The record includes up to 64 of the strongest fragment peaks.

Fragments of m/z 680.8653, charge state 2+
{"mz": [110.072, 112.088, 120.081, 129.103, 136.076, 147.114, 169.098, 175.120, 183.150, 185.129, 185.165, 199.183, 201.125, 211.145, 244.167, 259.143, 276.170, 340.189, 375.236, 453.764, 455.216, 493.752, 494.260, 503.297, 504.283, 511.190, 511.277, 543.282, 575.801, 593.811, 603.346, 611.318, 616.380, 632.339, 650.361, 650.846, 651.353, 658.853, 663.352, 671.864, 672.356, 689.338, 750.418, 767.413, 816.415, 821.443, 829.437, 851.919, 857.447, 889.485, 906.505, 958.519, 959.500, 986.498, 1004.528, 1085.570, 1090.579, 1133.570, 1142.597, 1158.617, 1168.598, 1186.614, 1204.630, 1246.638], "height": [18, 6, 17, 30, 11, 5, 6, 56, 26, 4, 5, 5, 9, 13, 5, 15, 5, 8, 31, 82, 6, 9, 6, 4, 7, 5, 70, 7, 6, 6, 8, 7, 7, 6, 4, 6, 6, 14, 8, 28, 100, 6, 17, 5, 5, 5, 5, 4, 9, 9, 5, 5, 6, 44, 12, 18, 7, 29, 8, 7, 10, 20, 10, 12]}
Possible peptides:
#1 PLEDRFVEVTR - firm
Chemical formula: C60H97N17O19; Monoisotopic mass: 1359.7147 Da; Precursor error: +1.0 ppm; Intensity explained: 76%; Backbone bonds with an ion: 10 of 10; Neutral mass: 1359.716 Da; Peptide ends: one end was not made by the enzyme; Residues whose order the peaks leave open: none
Marked peaks:
mz,ion
672.36,prec-17^2
453.76,y(7)^2
511.28,y(8)^2
175.12,y(1)
986.50,b(8)
375.24,y(3)
1133.57,y(9)-17
671.86,prec-18^2
183.15,a(2)
1186.61,b(10)
1085.57,b(9)
120.08,imm. F
750.42,y(6)
259.14,y(2)-17
211.15,b(2)
1246.64,y(10)-17
1004.53,y(8)-17
1168.60,b(10)-18
889.49,y(7)-17
857.45,b(7)
201.13,int VT
493.75,b(8)^2
603.35,y(5)
340.19,b(3)
504.28,y(4)
611.32,b(5)
543.28,b(9)^2
1158.62,a(10)
575.80,y(9)^2
632.34,y(10)^2
593.81,b(10)^2
455.22,b(4)
112.09,imm. R-17
276.17,y(2)

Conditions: Sample from Desulfofundulus sp. TPOSR. Recorded for this sample: strain: TPOSR (DSM 110707); genome: GCF_011393055.1; material: cells; treatment: lactate (20 mM) as electron donor; time: mid-exponential phase. The digestion used trypsin. Recorded with HCD fragmentation (instrument: Orbitrap Exploris 480).